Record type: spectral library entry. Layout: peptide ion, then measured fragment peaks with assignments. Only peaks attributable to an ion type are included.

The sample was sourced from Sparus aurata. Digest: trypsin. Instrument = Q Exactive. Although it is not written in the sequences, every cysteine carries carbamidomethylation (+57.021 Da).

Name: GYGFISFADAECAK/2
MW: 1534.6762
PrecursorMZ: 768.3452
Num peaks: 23
120.08 999 Imm-F
129.10 432 y1-H2O
130.09 225 y1-NH3
136.08 649 Imm-Y
147.11 359 y1
177.10 194 internal GF-CO
193.10 552 a2
200.14 107 y2-H2O
201.12 328 y2-NH3
205.10 130 internal GF
218.15 233 y2
221.09 410 b2
278.11 764 b3
378.18 340 y3
397.19 401 a4
425.18 145 b4
507.22 148 y4
578.26 291 y5
693.28 192 y6
764.32 308 y7
911.39 258 y8
998.42 901 y9
1111.51 331 y10
Confidence in the match: 0.99

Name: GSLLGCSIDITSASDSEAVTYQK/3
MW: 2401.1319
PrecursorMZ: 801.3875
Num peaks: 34
171.11 146 internal LG
173.13 208 internal SL-CO
197.13 108 internal IT-H2O
199.07 125 internal SE-H2O
201.12 403 internal SL
215.14 132 internal IT
217.08 152 internal SE
229.12 181 internal ID
237.12 260 internal TY-CO
240.13 999 b3-H2O
257.16 194 y2-H2O
258.14 961 b3
265.12 169 internal TY
275.17 258 y2
292.13 153 internal YQ
371.23 258 b4
438.23 528 y3
476.18 154 internal CSID
539.28 901 y4
588.28 113 b6
638.35 422 y5
709.39 471 y6
838.43 133 y7
885.41 142 b9-H2O
903.42 267 b9
925.46 420 y8
1016.51 114 b10
1040.48 290 y9
1109.51 128 y10-H2O
1127.52 606 y10
1198.56 248 y11
1285.59 338 y12
1386.64 164 y13
1387.64 184 y13+i
Confidence in the match: 0.99